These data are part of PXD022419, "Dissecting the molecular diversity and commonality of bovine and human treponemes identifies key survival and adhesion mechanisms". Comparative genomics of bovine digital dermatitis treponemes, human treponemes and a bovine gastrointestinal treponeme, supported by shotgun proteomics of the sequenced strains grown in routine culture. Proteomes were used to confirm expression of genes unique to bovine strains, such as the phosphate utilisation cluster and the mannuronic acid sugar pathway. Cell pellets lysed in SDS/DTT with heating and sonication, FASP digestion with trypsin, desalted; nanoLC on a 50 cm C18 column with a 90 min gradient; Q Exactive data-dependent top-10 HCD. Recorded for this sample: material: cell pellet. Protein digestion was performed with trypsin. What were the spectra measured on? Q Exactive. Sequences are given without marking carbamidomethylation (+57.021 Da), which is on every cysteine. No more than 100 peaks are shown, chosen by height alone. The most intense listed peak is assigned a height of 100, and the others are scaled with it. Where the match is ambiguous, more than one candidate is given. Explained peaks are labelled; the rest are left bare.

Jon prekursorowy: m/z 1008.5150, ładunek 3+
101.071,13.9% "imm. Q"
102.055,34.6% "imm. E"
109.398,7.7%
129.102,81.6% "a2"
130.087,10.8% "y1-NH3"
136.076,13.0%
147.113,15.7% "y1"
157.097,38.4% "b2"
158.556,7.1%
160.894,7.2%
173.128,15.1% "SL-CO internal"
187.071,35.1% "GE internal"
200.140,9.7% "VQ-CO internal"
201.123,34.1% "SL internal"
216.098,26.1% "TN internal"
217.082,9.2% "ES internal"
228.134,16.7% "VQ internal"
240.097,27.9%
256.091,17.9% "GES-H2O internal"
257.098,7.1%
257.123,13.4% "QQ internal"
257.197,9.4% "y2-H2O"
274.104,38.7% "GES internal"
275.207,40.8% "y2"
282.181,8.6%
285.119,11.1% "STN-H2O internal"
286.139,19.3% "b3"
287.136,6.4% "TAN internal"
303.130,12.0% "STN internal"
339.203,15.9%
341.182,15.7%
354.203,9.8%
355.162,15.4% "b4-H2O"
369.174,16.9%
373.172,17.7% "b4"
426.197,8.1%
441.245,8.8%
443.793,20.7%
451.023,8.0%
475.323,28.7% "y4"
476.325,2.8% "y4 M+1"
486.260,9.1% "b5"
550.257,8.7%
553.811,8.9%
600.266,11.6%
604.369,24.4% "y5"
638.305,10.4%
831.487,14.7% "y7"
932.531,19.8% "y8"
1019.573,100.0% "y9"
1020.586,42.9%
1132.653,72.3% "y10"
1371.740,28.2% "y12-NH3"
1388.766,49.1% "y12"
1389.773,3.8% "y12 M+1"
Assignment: VGESLSTNMTETANTVQQISTNIESIKK
Match probability: 90%
Modifications: none; Calculated mass: 3022.5129 Da; Share of listed intensity explained: 77%; Backbone bonds with an ion: 13 of 27; Neutral mass: 3022.523 Da